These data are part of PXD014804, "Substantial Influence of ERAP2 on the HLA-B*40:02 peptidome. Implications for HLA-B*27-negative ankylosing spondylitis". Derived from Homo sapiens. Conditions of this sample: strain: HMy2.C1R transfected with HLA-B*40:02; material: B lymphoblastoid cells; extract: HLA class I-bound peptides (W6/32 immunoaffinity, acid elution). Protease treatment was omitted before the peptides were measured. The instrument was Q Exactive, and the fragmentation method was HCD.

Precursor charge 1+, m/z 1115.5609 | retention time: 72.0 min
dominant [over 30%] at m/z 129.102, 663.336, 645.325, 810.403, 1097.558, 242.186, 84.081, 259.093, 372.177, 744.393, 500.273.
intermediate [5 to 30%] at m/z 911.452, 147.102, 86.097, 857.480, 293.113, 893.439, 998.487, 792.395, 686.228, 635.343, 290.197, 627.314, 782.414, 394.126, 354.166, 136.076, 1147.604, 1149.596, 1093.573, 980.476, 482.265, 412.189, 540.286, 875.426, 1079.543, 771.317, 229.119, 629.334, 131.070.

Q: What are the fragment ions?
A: {"immonium K-NH3": 84.081, "immonium L/I": 86.097, "immonium Y": 136.076, "internal LK": 242.186, "b2": 259.093, "b3": 372.177, "internal YFT": 412.189, "b4-H2O": 482.265, "b4": 500.273, "internal KYFT": 540.286, "a5": 635.343, "b5-H2O": 645.325, "b5": 663.336, "y6": 744.393, "a6": 782.414, "b6-H2O": 792.395, "b6": 810.403, "y7": 857.480, "b7-H2O": 893.439, "b7": 911.452, "b8-H2O": 980.476, "b8": 998.487, "p-H2O": 1097.558}

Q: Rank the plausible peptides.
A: EELKYFTSV 99%

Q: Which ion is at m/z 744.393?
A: The peak at m/z 744.393 belongs to y6, i.e. the last 6 residues (KYFTSV), charge 1+.

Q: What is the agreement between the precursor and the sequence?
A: Computed m/z 1115.5619, giving -0.9 ppm error.

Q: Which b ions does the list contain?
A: b2, b3, b4, b5, b6, b7 and b8.